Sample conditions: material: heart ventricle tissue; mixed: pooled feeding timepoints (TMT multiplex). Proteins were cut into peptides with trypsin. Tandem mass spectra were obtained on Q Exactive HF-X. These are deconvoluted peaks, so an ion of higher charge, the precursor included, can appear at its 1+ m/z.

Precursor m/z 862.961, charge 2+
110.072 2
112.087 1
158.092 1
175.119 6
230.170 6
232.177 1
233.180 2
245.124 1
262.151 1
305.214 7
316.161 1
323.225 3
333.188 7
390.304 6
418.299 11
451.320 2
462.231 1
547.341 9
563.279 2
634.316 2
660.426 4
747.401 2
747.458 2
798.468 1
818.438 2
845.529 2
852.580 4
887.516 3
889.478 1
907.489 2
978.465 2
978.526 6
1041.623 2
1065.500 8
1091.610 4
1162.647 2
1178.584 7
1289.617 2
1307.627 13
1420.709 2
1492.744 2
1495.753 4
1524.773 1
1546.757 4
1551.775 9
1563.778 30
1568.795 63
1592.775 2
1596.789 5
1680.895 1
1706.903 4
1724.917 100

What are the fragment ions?
- 1724.917: prec
- 1307.627: y12
- 418.299: b1
- 547.341: b2
- 1065.500: y10
- 1178.584: y11
- 305.214: cleaved tag
- 333.188: y3
- 175.119: y1
- 978.526: b6
- 390.304: a1
- 660.426: b3
- 1091.610: b7
- 634.316: y6
- 818.438: y8
- 1162.647: b8
- 747.458: b4
- 978.465: y9
- 563.279: y5
- 747.401: y7
- 1289.617: y12-H2O
- 907.489: b5
- 158.092: y1-NH3
- 889.478: b5-H2O
- 245.124: y2-NH3
- 262.151: y2
- 316.161: y3-NH3
- 462.231: y4
- 112.087: Imm-R-NH3

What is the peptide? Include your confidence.
[+304.2071]-IEISC[+57.0215]ALATEASR (confidence 0.99)

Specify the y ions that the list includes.
y1, y2, y3, y4, y5, y6, y7, y8, y9, y10, y11 and y12.

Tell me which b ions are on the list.
b1, b2, b3, b4, b5, b6, b7 and b8.